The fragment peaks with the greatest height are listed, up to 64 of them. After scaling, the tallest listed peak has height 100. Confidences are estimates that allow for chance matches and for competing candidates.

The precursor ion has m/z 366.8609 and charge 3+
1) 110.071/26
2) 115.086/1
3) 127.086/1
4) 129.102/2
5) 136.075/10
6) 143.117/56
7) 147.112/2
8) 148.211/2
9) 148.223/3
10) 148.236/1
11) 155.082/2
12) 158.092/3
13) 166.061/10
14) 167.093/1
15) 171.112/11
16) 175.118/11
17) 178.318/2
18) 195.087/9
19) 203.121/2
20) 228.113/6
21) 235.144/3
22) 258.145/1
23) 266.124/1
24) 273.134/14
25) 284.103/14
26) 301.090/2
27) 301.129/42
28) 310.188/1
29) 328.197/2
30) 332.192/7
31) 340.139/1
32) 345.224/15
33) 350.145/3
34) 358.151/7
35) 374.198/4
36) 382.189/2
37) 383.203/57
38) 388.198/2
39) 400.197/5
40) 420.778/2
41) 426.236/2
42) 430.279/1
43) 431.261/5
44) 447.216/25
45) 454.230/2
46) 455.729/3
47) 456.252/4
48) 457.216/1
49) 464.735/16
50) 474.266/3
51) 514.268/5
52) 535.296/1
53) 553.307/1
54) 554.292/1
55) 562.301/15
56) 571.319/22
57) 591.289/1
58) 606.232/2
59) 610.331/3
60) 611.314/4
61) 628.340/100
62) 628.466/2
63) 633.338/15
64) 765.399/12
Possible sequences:
- AVYHGPEGLR - very high
Chemical formula: C49H75N15O14 | Calculated mass: 1097.5618 Da | Error: -0.8 ppm | Backbone bonds with an ion: 8 of 9 | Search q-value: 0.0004 | Residues the ladder does not order: G8-L9
Fragment annotation:
y6: 628.34
y7^2+: 383.20
a2: 143.12
YH internal: 301.13
immonium H: 110.07
y5: 571.32
y8^2+: 464.74
y3: 345.22
YH-CO internal: 273.13
y7: 765.40
y1: 175.12
b2: 171.11
immonium Y: 136.08
HG internal: 195.09
YHG internal: 358.15
y9^2+: 514.27
VYH internal: 400.20
y7-H2O^2+: 374.20
y6-NH3: 611.31
y4-H2O: 456.25
y4: 474.27
y1-NH3: 158.09
y6-H2O: 610.33
y8-H2O^2+: 455.73
y3-NH3: 328.20
GP internal: 155.08
VYHG internal: 457.22
y5-H2O: 553.31
HG-CO internal: 167.09
GP-CO internal: 127.09
y5-NH3: 554.29

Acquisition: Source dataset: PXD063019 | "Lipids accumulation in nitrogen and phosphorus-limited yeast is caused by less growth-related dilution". Organisms in this study: Yarrowia lipolytica and Rhodotorula toruloides. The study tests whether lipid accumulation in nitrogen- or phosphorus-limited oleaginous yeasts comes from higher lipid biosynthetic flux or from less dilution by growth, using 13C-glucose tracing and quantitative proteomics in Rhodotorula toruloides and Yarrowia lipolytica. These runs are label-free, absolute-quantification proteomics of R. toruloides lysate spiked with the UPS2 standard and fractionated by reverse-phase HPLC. Peptides were generated by digestion with trypsin. Fragmentation by HCD.